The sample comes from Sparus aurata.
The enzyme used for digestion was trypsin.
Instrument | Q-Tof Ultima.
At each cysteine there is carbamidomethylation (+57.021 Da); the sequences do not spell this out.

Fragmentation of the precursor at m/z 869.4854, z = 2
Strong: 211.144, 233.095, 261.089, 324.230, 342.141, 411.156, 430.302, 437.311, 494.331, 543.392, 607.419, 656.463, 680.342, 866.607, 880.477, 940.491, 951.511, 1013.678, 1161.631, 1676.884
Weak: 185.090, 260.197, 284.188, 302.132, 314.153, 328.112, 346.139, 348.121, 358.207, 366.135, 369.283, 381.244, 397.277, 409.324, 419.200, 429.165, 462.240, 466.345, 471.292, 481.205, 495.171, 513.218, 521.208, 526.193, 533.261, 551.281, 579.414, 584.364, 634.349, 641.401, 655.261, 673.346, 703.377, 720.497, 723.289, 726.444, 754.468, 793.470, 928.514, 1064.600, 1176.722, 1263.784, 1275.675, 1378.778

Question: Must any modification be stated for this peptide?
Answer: No, none to report.

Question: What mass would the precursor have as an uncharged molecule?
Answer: A neutral mass of 1736.956 Da follows from (m/z − 1.00728) × 2.

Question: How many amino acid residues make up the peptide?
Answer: It contains 15 residues.

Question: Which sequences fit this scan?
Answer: EMVDSYFPILIGIIK
Confidence: very strong

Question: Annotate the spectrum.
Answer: 233.095: a2; 260.197: y2; 261.089: b2; 302.132: VDS internal; 324.230: PIL internal; 430.302: y4; 437.311: PILI internal; 494.331: PILIG internal; 543.392: y5; 607.419: PILIGI internal; 656.463: y6; 866.607: y8; 1013.678: y9; 1176.722: y10; 1263.784: y11; 1378.778: y12

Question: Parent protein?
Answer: Prosaposin (PSAP, A0A671YNA5), residues 106 to 120.

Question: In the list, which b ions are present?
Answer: b2.

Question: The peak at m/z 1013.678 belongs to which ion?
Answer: The signal at m/z 1013.678 corresponds to y9, namely the last 9 residues (FPILIGIIK), charge 1+.

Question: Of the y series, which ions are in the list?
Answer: y2, y4, y5, y6, y8, y9, y10, y11 and y12.